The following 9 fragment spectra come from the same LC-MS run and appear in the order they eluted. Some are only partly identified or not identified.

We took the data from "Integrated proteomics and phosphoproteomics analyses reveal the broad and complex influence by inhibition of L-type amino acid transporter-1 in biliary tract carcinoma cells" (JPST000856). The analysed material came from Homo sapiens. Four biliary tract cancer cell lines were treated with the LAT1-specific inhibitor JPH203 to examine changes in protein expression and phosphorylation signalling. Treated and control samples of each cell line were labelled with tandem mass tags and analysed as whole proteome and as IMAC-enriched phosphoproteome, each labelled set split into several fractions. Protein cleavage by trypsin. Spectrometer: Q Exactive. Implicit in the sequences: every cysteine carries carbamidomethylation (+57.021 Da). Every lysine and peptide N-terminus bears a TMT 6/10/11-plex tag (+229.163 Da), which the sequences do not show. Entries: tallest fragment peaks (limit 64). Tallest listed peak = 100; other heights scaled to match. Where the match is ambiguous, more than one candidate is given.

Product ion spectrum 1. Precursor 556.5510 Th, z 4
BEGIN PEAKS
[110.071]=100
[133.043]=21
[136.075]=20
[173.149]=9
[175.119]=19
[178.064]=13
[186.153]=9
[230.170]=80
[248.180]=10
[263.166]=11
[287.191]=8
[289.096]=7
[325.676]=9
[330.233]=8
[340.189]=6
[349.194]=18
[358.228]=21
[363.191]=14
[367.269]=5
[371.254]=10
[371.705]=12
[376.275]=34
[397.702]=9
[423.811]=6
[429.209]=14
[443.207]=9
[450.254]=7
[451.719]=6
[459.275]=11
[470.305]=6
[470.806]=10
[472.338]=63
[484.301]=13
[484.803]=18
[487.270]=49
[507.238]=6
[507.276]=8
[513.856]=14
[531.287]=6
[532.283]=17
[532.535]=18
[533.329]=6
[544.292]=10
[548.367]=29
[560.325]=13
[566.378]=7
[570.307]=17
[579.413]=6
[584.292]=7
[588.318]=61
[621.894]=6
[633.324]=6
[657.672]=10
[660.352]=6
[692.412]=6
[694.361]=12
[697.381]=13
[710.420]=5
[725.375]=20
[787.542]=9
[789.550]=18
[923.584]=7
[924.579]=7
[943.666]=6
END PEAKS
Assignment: GPKPEPPGSGS[Phospho]PAPPRR picked at isotope +1
Probability correct: 30%
Could also be: GPKPEPPGS[Phospho]GSPAPPRR picked at isotope +1, probability 20%
Fragment annotation, taking the likeliest candidate:
BEGIN PEAKS
[110.071]=100 (?)
[133.043]=21 (?)
[136.075]=20 (?)
[173.149]=9 (?)
[175.119]=19 (y1+)
[178.064]=13 (?)
[186.153]=9 (?)
[230.170]=80 (intact tag)
[248.180]=10 (?)
[263.166]=11 (y4++)
[287.191]=8 (b1+)
[289.096]=7 (?)
[325.676]=9 (?)
[330.233]=8 (?)
[340.189]=6 (?)
[349.194]=18 (?)
[358.228]=21 (?)
[363.191]=14 (?)
[367.269]=5 (?)
[371.254]=10 (b3++)
[371.705]=12 (?)
[376.275]=34 (?)
[397.702]=9 (?)
[423.811]=6 (?)
[429.209]=14 (?)
[443.207]=9 (?)
[450.254]=7 (?)
[451.719]=6 (?)
[459.275]=11 (?)
[470.305]=6 (?)
[470.806]=10 (?)
[472.338]=63 (?)
[484.301]=13 (b5++)
[484.803]=18 (b5++ 13C)
[487.270]=49 (?)
[507.238]=6 (?)
[507.276]=8 (?)
[513.856]=14 (?)
[531.287]=6 (?)
[532.283]=17 (?)
[532.535]=18 (?)
[533.329]=6 (?)
[544.292]=10 (?)
[548.367]=29 (?)
[560.325]=13 (?)
[566.378]=7 (?)
[570.307]=17 (?)
[579.413]=6 (?)
[584.292]=7 (?)
[588.318]=61 (?)
[621.894]=6 (?)
[633.324]=6 (?)
[657.672]=10 (?)
[660.352]=6 (?)
[692.412]=6 (?)
[694.361]=12 (?)
[697.381]=13 (?)
[710.420]=5 (?)
[725.375]=20 (?)
[787.542]=9 (?)
[789.550]=18 (?)
[923.584]=7 (?)
[924.579]=7 (?)
[943.666]=6 (?)
END PEAKS

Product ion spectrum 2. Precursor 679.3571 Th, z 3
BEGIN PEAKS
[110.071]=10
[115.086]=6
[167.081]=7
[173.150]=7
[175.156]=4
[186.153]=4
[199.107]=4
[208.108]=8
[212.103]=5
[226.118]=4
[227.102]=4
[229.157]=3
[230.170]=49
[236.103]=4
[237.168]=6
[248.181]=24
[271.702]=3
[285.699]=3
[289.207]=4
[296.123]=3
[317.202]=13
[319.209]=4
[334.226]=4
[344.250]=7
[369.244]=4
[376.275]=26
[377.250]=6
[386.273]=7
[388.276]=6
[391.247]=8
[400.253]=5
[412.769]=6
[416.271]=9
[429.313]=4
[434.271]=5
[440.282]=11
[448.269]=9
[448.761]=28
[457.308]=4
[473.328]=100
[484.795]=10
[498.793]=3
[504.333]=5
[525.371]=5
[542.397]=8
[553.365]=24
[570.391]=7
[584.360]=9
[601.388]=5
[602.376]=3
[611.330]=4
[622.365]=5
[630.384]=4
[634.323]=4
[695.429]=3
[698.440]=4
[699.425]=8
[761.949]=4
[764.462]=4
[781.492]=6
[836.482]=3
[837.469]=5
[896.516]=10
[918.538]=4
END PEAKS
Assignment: RALPNN[Deamidated]TS[Phospho]SSPQPK
Probability correct: 30%
Could also be: RALPNNTSSS[Phospho]PQPK picked at isotope +1, probability 30%; RALPNNTSS[Phospho]SPQPK picked at isotope +1, probability 15%; RALPNNTS[Phospho]SSPQPK picked at isotope +1, probability 10%
Fragment annotation, taking the likeliest candidate:
BEGIN PEAKS
[110.071]=10 (?)
[115.086]=6 (?)
[167.081]=7 (?)
[173.150]=7 (?)
[175.156]=4 (?)
[186.153]=4 (?)
[199.107]=4 (?)
[208.108]=8 (?)
[212.103]=5 (internal PN)
[226.118]=4 (internal PQ)
[227.102]=4 (?)
[229.157]=3 (b2++)
[230.170]=49 (intact tag)
[236.103]=4 (?)
[237.168]=6 (y2++)
[248.181]=24 (?)
[271.702]=3 (?)
[285.699]=3 (b3++)
[289.207]=4 (?)
[296.123]=3 (?)
[317.202]=13 (?)
[319.209]=4 (?)
[334.226]=4 (b4++)
[344.250]=7 (?)
[369.244]=4 (?)
[376.275]=26 (y1+)
[377.250]=6 (?)
[386.273]=7 (b1+)
[388.276]=6 (?)
[391.247]=8 (b5++)
[400.253]=5 (?)
[412.769]=6 (?)
[416.271]=9 (?)
[429.313]=4 (a2+)
[434.271]=5 (?)
[440.282]=11 (b2-NH3+)
[448.269]=9 (?)
[448.761]=28 (b6++)
[457.308]=4 (b2+)
[473.328]=100 (y2+)
[484.795]=10 (?)
[498.793]=3 (?)
[504.333]=5 (?)
[525.371]=5 (?)
[542.397]=8 (a3+)
[553.365]=24 (b3-NH3+)
[570.391]=7 (b3+)
[584.360]=9 (y3-NH3+)
[601.388]=5 (y3+)
[602.376]=3 (?)
[611.330]=4 (?)
[622.365]=5 (?)
[630.384]=4 (?)
[634.323]=4 (?)
[695.429]=3 (?)
[698.440]=4 (y4+)
[699.425]=8 (?)
[761.949]=4 (?)
[764.462]=4 (b5-NH3+)
[781.492]=6 (b5+)
[836.482]=3 (?)
[837.469]=5 (?)
[896.516]=10 (b6+)
[918.538]=4 (?)
END PEAKS

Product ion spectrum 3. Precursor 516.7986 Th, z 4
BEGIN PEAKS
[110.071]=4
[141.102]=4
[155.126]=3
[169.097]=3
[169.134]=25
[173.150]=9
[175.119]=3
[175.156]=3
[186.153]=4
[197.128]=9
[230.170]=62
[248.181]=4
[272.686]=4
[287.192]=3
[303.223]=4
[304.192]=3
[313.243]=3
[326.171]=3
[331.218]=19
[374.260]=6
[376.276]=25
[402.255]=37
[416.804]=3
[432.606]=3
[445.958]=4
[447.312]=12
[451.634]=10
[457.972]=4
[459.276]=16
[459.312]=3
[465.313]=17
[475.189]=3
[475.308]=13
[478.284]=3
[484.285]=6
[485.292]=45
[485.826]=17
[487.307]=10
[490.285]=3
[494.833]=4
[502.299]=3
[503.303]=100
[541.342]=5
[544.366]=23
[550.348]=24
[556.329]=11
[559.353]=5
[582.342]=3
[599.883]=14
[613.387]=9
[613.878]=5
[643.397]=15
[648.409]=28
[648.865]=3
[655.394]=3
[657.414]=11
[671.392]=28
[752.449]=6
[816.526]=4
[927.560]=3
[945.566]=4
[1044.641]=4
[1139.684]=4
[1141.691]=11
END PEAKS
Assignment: TATPAPVEKS[Phospho]PAK
Probability correct: 99%
Could also be: none
Matched intensity: 74%
Fragment annotation:
BEGIN PEAKS
[110.071]=4 (?)
[141.102]=4 (internal PA-CO)
[155.126]=3 (?)
[169.097]=3 (internal PA)
[169.134]=25 (internal PV-CO)
[173.150]=9 (?)
[175.119]=3 (?)
[175.156]=3 (?)
[186.153]=4 (?)
[197.128]=9 (internal PV)
[230.170]=62 (intact tag)
[248.181]=4 (?)
[272.686]=4 (y3++)
[287.192]=3 (?)
[303.223]=4 (a1+)
[304.192]=3 (?)
[313.243]=3 (?)
[326.171]=3 (internal PVE)
[331.218]=19 (b1+)
[374.260]=6 (a2+)
[376.276]=25 (y1+)
[402.255]=37 (b2+)
[416.804]=3 (?)
[432.606]=3 (?)
[445.958]=4 (?)
[447.312]=12 (y2+)
[451.634]=10 (?)
[457.972]=4 (?)
[459.276]=16 (?)
[459.312]=3 (internal EK-CO)
[465.313]=17 (?)
[475.189]=3 (?)
[475.308]=13 (a3+)
[478.284]=3 (?)
[484.285]=6 (?)
[485.292]=45 (b3-H2O+)
[485.826]=17 (y5-H3PO4++)
[487.307]=10 (internal EK)
[490.285]=3 (?)
[494.833]=4 (?)
[502.299]=3 (?)
[503.303]=100 (b3+)
[541.342]=5 (?)
[544.366]=23 (y3+)
[550.348]=24 (y6-H3PO4++)
[556.329]=11 (?)
[559.353]=5 (?)
[582.342]=3 (b4-H2O+)
[599.883]=14 (y7-H3PO4++)
[613.387]=9 (y4-H3PO4+)
[613.878]=5 (?)
[643.397]=15 (a5+)
[648.409]=28 (y8-H3PO4++)
[648.865]=3 (y7++)
[655.394]=3 (?)
[657.414]=11 (?)
[671.392]=28 (b5+)
[752.449]=6 (?)
[816.526]=4 (?)
[927.560]=3 (?)
[945.566]=4 (?)
[1044.641]=4 (?)
[1139.684]=4 (?)
[1141.691]=11 (?)
END PEAKS

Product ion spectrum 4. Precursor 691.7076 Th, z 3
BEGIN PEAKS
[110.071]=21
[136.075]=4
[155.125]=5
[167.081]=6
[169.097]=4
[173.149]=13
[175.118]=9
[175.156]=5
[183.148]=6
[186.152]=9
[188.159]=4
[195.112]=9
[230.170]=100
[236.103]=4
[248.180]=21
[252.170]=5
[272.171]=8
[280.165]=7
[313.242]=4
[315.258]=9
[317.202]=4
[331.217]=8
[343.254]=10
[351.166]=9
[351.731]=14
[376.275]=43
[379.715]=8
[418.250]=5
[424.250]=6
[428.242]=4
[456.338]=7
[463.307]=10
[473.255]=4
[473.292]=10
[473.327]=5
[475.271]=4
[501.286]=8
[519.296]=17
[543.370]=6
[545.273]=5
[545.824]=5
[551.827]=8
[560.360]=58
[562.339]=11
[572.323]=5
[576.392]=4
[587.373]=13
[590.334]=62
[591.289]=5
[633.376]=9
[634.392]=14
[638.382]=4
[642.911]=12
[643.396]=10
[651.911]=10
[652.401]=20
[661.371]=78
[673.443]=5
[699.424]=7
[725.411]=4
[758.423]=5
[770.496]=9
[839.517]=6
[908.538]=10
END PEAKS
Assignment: TSTAAPPPPSS[Phospho]PLPSK
Probability correct: 90%
Could also be: TSTAAPPPPS[Phospho]SPLPSK, probability 10%
Matched intensity: 56%
Fragment annotation, taking the likeliest candidate:
BEGIN PEAKS
[110.071]=21 (?)
[136.075]=4 (?)
[155.125]=5 (?)
[167.081]=6 (?)
[169.097]=4 (internal AP)
[173.149]=13 (?)
[175.118]=9 (?)
[175.156]=5 (?)
[183.148]=6 (?)
[186.152]=9 (?)
[188.159]=4 (?)
[195.112]=9 (internal PP)
[230.170]=100 (intact tag)
[236.103]=4 (?)
[248.180]=21 (?)
[252.170]=5 (?)
[272.171]=8 (y3-NH3++)
[280.165]=7 (?)
[313.242]=4 (?)
[315.258]=9 (?)
[317.202]=4 (?)
[331.217]=8 (b1+)
[343.254]=10 (?)
[351.166]=9 (?)
[351.731]=14 (?)
[376.275]=43 (y1+)
[379.715]=8 (?)
[418.250]=5 (b2+)
[424.250]=6 (?)
[428.242]=4 (?)
[456.338]=7 (?)
[463.307]=10 (y2+)
[473.255]=4 (?)
[473.292]=10 (?)
[473.327]=5 (?)
[475.271]=4 (?)
[501.286]=8 (b3-H2O+)
[519.296]=17 (b3+)
[543.370]=6 (?)
[545.273]=5 (?)
[545.824]=5 (?)
[551.827]=8 (?)
[560.360]=58 (y3+)
[562.339]=11 (a4+)
[572.323]=5 (b4-H2O+)
[576.392]=4 (?)
[587.373]=13 (?)
[590.334]=62 (b4+)
[591.289]=5 (?)
[633.376]=9 (a5+)
[634.392]=14 (?)
[638.382]=4 (?)
[642.911]=12 (?)
[643.396]=10 (?)
[651.911]=10 (?)
[652.401]=20 (?)
[661.371]=78 (b5+)
[673.443]=5 (y4+)
[699.424]=7 (?)
[725.411]=4 (?)
[758.423]=5 (b6+)
[770.496]=9 (y5+)
[839.517]=6 (y6-H3PO4+)
[908.538]=10 (?)
END PEAKS

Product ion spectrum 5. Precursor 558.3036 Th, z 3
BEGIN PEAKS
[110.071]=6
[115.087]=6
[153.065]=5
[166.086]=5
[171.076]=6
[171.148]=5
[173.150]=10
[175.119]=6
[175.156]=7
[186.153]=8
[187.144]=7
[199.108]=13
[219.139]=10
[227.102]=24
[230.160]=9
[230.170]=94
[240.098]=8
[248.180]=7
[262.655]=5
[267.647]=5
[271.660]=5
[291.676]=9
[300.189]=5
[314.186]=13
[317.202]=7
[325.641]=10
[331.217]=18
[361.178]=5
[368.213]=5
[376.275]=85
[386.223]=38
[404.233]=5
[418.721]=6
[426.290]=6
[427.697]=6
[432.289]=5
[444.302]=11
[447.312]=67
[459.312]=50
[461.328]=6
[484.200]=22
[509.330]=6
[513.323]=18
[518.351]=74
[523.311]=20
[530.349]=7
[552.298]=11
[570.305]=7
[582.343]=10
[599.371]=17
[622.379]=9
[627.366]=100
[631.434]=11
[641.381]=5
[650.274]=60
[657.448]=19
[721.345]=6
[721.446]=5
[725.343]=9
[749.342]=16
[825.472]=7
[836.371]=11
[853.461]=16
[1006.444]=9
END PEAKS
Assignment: SS[Phospho]PSVSSTLAAK
Probability correct: 98%
Could also be: none
Matched intensity: 46%
Fragment annotation:
BEGIN PEAKS
[110.071]=6 (?)
[115.087]=6 (?)
[153.065]=5 (?)
[166.086]=5 (?)
[171.076]=6 (?)
[171.148]=5 (?)
[173.150]=10 (?)
[175.119]=6 (?)
[175.156]=7 (?)
[186.153]=8 (?)
[187.144]=7 (?)
[199.108]=13 (?)
[219.139]=10 (?)
[227.102]=24 (?)
[230.160]=9 (?)
[230.170]=94 (intact tag)
[240.098]=8 (?)
[248.180]=7 (?)
[262.655]=5 (?)
[267.647]=5 (?)
[271.660]=5 (?)
[291.676]=9 (?)
[300.189]=5 (?)
[314.186]=13 (?)
[317.202]=7 (b1+)
[325.641]=10 (?)
[331.217]=18 (?)
[361.178]=5 (?)
[368.213]=5 (?)
[376.275]=85 (y1+)
[386.223]=38 (b2-H3PO4+)
[404.233]=5 (?)
[418.721]=6 (?)
[426.290]=6 (?)
[427.697]=6 (?)
[432.289]=5 (?)
[444.302]=11 (?)
[447.312]=67 (y2+)
[459.312]=50 (?)
[461.328]=6 (?)
[484.200]=22 (b2+)
[509.330]=6 (?)
[513.323]=18 (?)
[518.351]=74 (y3+)
[523.311]=20 (?)
[530.349]=7 (?)
[552.298]=11 (p-H2O+++)
[570.305]=7 (b4-H3PO4+)
[582.343]=10 (?)
[599.371]=17 (?)
[622.379]=9 (?)
[627.366]=100 (?)
[631.434]=11 (y4+)
[641.381]=5 (?)
[650.274]=60 (b4-H2O+)
[657.448]=19 (?)
[721.345]=6 (?)
[721.446]=5 (?)
[725.343]=9 (?)
[749.342]=16 (b5-H2O+)
[825.472]=7 (?)
[836.371]=11 (b6-H2O+)
[853.461]=16 (?)
[1006.444]=9 (?)
END PEAKS

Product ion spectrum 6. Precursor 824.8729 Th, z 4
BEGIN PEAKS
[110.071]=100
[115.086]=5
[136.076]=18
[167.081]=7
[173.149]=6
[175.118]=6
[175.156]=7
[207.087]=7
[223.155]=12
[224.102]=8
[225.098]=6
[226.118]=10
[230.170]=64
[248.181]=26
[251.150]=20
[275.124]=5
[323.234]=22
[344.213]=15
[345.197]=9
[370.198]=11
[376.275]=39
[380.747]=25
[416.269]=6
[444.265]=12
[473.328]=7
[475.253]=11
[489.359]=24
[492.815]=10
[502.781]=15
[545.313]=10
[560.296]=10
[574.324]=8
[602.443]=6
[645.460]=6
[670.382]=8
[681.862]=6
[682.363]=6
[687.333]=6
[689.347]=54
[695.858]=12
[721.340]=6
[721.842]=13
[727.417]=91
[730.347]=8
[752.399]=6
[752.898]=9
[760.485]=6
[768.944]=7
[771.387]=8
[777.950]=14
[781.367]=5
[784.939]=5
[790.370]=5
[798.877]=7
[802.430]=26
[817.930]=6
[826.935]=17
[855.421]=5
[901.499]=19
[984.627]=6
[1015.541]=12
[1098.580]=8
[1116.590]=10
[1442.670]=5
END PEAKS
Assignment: NMVDLVNTHHLHS[Phospho]S[Phospho]SDDEDDRLK picked at isotope +1
Probability correct: 40%
Could also be: NMVDLVNTHHLHSS[Phospho]S[Phospho]DDEDDRLK picked at isotope +1, probability 30%; NMVDLVNTHHLHS[Phospho]SS[Phospho]DDEDDRLK picked at isotope +1, probability 30%
Fragment annotation, taking the likeliest candidate:
BEGIN PEAKS
[110.071]=100 (immonium H)
[115.086]=5 (?)
[136.076]=18 (?)
[167.081]=7 (?)
[173.149]=6 (?)
[175.118]=6 (?)
[175.156]=7 (?)
[207.087]=7 (?)
[223.155]=12 (internal HL-CO)
[224.102]=8 (?)
[225.098]=6 (?)
[226.118]=10 (?)
[230.170]=64 (intact tag)
[248.181]=26 (?)
[251.150]=20 (internal HL)
[275.124]=5 (internal HH)
[323.234]=22 (y3++)
[344.213]=15 (b1+)
[345.197]=9 (?)
[370.198]=11 (?)
[376.275]=39 (y1+)
[380.747]=25 (y4++)
[416.269]=6 (?)
[444.265]=12 (?)
[473.328]=7 (?)
[475.253]=11 (b2+)
[489.359]=24 (y2+)
[492.815]=10 (?)
[502.781]=15 (y6++)
[545.313]=10 (?)
[560.296]=10 (y7++)
[574.324]=8 (b3+)
[602.443]=6 (?)
[645.460]=6 (y3+)
[670.382]=8 (?)
[681.862]=6 (?)
[682.363]=6 (?)
[687.333]=6 (?)
[689.347]=54 (b4+)
[695.858]=12 (b10++)
[721.340]=6 (?)
[721.842]=13 (?)
[727.417]=91 (?)
[730.347]=8 (?)
[752.399]=6 (b11++)
[752.898]=9 (b11++ 13C)
[760.485]=6 (y4+)
[768.944]=7 (?)
[771.387]=8 (?)
[777.950]=14 (?)
[781.367]=5 (?)
[784.939]=5 (?)
[790.370]=5 (?)
[798.877]=7 (?)
[802.430]=26 (b5+)
[817.930]=6 (?)
[826.935]=17 (?)
[855.421]=5 (?)
[901.499]=19 (b6+)
[984.627]=6 (?)
[1015.541]=12 (b7+)
[1098.580]=8 (b8-H2O+)
[1116.590]=10 (b8+)
[1442.670]=5 (?)
END PEAKS

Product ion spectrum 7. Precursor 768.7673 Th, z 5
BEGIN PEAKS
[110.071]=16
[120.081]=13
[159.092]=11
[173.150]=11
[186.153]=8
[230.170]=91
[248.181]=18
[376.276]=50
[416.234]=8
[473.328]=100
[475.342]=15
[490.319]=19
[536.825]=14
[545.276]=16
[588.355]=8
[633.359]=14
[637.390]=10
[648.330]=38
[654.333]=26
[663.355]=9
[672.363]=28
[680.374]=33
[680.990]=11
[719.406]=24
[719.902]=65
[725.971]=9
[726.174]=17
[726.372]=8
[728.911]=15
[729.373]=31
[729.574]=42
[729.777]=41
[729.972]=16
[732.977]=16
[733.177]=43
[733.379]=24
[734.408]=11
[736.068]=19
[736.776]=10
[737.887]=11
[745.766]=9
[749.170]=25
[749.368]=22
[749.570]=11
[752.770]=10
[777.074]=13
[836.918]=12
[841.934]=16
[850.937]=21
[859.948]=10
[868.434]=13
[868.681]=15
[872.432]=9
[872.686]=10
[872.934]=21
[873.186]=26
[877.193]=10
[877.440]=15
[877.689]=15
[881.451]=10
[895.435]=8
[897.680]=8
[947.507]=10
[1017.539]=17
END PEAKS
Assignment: GEELGKSS[Phospho]DLEDNRS[Phospho]EDSVRPWTCPK picked at isotope +1
Probability correct: 50%
Could also be: GEELGKS[Phospho]SDLEDNRS[Phospho]EDSVRPWTCPK picked at isotope +1, probability 45%
Fragment annotation, taking the likeliest candidate:
BEGIN PEAKS
[110.071]=16 (?)
[120.081]=13 (?)
[159.092]=11 (immonium W)
[173.150]=11 (?)
[186.153]=8 (?)
[230.170]=91 (intact tag)
[248.181]=18 (?)
[376.276]=50 (y1+)
[416.234]=8 (b2+)
[473.328]=100 (y2+)
[475.342]=15 (?)
[490.319]=19 (?)
[536.825]=14 (b6++)
[545.276]=16 (b3+)
[588.355]=8 (?)
[633.359]=14 (y3+)
[637.390]=10 (?)
[648.330]=38 (?)
[654.333]=26 (?)
[663.355]=9 (?)
[672.363]=28 (b9-H3PO4++)
[680.374]=33 (y9++)
[680.990]=11 (y14+++)
[719.406]=24 (?)
[719.902]=65 (?)
[725.971]=9 (?)
[726.174]=17 (?)
[726.372]=8 (?)
[728.911]=15 (b10-H3PO4++)
[729.373]=31 (y10-NH3++)
[729.574]=42 (?)
[729.777]=41 (?)
[729.972]=16 (?)
[732.977]=16 (?)
[733.177]=43 (?)
[733.379]=24 (?)
[734.408]=11 (y4+)
[736.068]=19 (?)
[736.776]=10 (?)
[737.887]=11 (y10++)
[745.766]=9 (?)
[749.170]=25 (?)
[749.368]=22 (?)
[749.570]=11 (?)
[752.770]=10 (?)
[777.074]=13 (?)
[836.918]=12 (y12-H3PO4++)
[841.934]=16 (?)
[850.937]=21 (b12-H3PO4++)
[859.948]=10 (?)
[868.434]=13 (?)
[868.681]=15 (?)
[872.432]=9 (?)
[872.686]=10 (?)
[872.934]=21 (?)
[873.186]=26 (?)
[877.193]=10 (?)
[877.440]=15 (?)
[877.689]=15 (?)
[881.451]=10 (?)
[895.435]=8 (?)
[897.680]=8 (?)
[947.507]=10 (?)
[1017.539]=17 (y6+)
END PEAKS

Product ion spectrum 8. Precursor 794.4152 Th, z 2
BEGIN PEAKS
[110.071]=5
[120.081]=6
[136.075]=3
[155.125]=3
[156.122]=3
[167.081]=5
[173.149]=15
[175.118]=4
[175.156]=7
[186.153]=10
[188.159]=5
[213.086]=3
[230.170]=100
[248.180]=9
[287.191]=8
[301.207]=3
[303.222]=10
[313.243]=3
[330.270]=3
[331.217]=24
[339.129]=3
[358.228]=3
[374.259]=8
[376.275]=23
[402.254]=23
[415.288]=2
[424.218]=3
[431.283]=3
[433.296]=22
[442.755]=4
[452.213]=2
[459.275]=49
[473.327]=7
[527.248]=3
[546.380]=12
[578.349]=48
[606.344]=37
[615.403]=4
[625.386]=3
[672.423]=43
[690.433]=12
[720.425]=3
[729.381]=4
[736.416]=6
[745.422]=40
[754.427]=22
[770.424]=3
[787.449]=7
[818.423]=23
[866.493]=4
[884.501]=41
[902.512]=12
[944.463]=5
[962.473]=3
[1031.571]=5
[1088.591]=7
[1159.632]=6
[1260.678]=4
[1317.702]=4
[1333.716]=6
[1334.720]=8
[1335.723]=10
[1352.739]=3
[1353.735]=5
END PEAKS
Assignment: TAGFPN[Deamidated]GS[Phospho]LGK
Probability correct: 90%
Could also be: none
Matched intensity: 72%
Fragment annotation:
BEGIN PEAKS
[110.071]=5 (?)
[120.081]=6 (immonium F)
[136.075]=3 (?)
[155.125]=3 (?)
[156.122]=3 (?)
[167.081]=5 (?)
[173.149]=15 (?)
[175.118]=4 (?)
[175.156]=7 (?)
[186.153]=10 (?)
[188.159]=5 (?)
[213.086]=3 (internal PN[Deamidated])
[230.170]=100 (intact tag)
[248.180]=9 (?)
[287.191]=8 (?)
[301.207]=3 (?)
[303.222]=10 (a1+)
[313.243]=3 (?)
[330.270]=3 (?)
[331.217]=24 (b1+)
[339.129]=3 (?)
[358.228]=3 (?)
[374.259]=8 (a2+)
[376.275]=23 (y1+)
[402.254]=23 (b2+)
[415.288]=2 (y2-H2O+)
[424.218]=3 (?)
[431.283]=3 (a3+)
[433.296]=22 (y2+)
[442.755]=4 (y7-H3PO4++)
[452.213]=2 (?)
[459.275]=49 (b3+)
[473.327]=7 (?)
[527.248]=3 (?)
[546.380]=12 (y3+)
[578.349]=48 (a4+)
[606.344]=37 (b4+)
[615.403]=4 (y4-H3PO4+)
[625.386]=3 (?)
[672.423]=43 (y5-H3PO4+)
[690.433]=12 (?)
[720.425]=3 (?)
[729.381]=4 (?)
[736.416]=6 (?)
[745.422]=40 (p-H3PO4++)
[754.427]=22 (?)
[770.424]=3 (?)
[787.449]=7 (y6-H3PO4+)
[818.423]=23 (b6+)
[866.493]=4 (?)
[884.501]=41 (y7-H3PO4+)
[902.512]=12 (?)
[944.463]=5 (b8-H3PO4+)
[962.473]=3 (?)
[1031.571]=5 (y8-H3PO4+)
[1088.591]=7 (y9-H3PO4+)
[1159.632]=6 (y10-H3PO4+)
[1260.678]=4 (?)
[1317.702]=4 (?)
[1333.716]=6 (?)
[1334.720]=8 (?)
[1335.723]=10 (?)
[1352.739]=3 (?)
[1353.735]=5 (?)
END PEAKS

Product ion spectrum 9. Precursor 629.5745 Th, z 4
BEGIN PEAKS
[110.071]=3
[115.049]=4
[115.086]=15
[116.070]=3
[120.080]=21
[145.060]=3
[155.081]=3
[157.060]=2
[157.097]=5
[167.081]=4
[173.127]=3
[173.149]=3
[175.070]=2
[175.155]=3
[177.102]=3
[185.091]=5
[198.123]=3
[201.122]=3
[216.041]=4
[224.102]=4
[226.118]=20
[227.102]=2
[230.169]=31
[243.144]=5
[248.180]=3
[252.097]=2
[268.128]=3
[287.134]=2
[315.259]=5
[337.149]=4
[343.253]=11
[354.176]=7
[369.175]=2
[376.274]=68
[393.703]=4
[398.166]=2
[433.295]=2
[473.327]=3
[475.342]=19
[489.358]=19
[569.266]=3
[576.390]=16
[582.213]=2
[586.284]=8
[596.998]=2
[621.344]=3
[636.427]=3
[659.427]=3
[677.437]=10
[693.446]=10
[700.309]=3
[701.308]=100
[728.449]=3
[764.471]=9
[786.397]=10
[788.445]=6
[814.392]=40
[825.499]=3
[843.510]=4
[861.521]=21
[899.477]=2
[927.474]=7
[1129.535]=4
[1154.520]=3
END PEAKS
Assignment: IY[Phospho]DILSDN[Deamidated]GPQQPSTTVK
Probability correct: 55%
Could also be: IY[Phospho]DILSDNGPQQPSTTVK picked at isotope +1, probability 25%
Fragment annotation, taking the likeliest candidate:
BEGIN PEAKS
[110.071]=3 (?)
[115.049]=4 (?)
[115.086]=15 (?)
[116.070]=3 (?)
[120.080]=21 (?)
[145.060]=3 (?)
[155.081]=3 (internal GP)
[157.060]=2 (?)
[157.097]=5 (internal PS-CO)
[167.081]=4 (internal PS-H2O)
[173.127]=3 (internal LS-CO)
[173.149]=3 (?)
[175.070]=2 (?)
[175.155]=3 (?)
[177.102]=3 (?)
[185.091]=5 (internal PS)
[198.123]=3 (internal PQ-CO)
[201.122]=3 (internal LS)
[216.041]=4 (immonium Y(ph))
[224.102]=4 (?)
[226.118]=20 (internal PQ)
[227.102]=2 (?)
[230.169]=31 (intact tag)
[243.144]=5 (?)
[248.180]=3 (?)
[252.097]=2 (?)
[268.128]=3 (?)
[287.134]=2 (?)
[315.259]=5 (a1+)
[337.149]=4 (?)
[343.253]=11 (b1+)
[354.176]=7 (internal PQQ)
[369.175]=2 (?)
[376.274]=68 (y1+)
[393.703]=4 (?)
[398.166]=2 (internal N[Deamidated]GPQ)
[433.295]=2 (?)
[473.327]=3 (?)
[475.342]=19 (y2+)
[489.358]=19 (?)
[569.266]=3 (?)
[576.390]=16 (y3+)
[582.213]=2 (?)
[586.284]=8 (b2+)
[596.998]=2 (?)
[621.344]=3 (?)
[636.427]=3 (?)
[659.427]=3 (y4-H2O+)
[677.437]=10 (y4+)
[693.446]=10 (?)
[700.309]=3 (?)
[701.308]=100 (b3+)
[728.449]=3 (?)
[764.471]=9 (y5+)
[786.397]=10 (a4+)
[788.445]=6 (?)
[814.392]=40 (b4+)
[825.499]=3 (?)
[843.510]=4 (y6-H2O+)
[861.521]=21 (y6+)
[899.477]=2 (y15-NH3++)
[927.474]=7 (b5+)
[1129.535]=4 (b7+)
[1154.520]=3 (?)
END PEAKS